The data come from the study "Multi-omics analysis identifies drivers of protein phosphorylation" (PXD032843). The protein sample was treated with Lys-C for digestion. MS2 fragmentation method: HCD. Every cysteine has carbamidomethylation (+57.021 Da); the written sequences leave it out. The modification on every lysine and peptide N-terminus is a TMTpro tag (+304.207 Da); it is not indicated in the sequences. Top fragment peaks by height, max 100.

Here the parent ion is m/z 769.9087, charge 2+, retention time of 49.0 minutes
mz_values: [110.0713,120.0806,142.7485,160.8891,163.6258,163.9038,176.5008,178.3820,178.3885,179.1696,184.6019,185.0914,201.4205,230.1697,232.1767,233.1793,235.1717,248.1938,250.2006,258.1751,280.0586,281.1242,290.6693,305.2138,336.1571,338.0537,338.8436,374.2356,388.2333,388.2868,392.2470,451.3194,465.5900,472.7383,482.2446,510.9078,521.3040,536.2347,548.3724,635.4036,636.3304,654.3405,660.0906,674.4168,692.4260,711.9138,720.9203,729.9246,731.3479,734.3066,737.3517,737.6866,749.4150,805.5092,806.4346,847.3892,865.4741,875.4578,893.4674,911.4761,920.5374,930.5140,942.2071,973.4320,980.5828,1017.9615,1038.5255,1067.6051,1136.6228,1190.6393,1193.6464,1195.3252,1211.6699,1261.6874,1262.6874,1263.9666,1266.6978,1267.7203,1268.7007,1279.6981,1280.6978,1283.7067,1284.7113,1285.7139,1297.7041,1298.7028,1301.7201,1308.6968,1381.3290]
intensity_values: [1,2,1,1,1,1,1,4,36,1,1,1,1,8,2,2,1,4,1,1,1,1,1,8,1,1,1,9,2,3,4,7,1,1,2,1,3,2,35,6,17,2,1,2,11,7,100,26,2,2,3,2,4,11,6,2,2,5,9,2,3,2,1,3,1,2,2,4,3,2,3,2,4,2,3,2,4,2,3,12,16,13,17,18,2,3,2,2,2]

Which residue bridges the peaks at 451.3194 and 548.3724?
Difference 97.0530, in line with proline (P) (residue mass 97.0528).

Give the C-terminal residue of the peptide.
Lysine, i.e. K.

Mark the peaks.
451.3194 (y1) | 548.3724 (y2) | 635.4036 (y3) | 692.4260 (y4) | 805.5092 (y5) | 920.5374 (y6) | 1067.6051 (y7) | 734.3066 (b3) | 847.3892 (b4) | 674.4168 (y4-H2O) | 521.3040 (b2-H3PO4) | 636.3304 (b3-H3PO4) | 749.4150 (b4-H3PO4) | 806.4346 (b5-H3PO4) | 893.4674 (b6-H3PO4) | 973.4320 (b6-H2O) | 720.9203 (p-H3PO4++) | 185.0914 (int. SP) | 120.0806 (immonium F) | 305.2138 (whole tag)

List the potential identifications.
S(+79.97)FDLGSPK
ID confidence: confident, 99%
Close rivals: -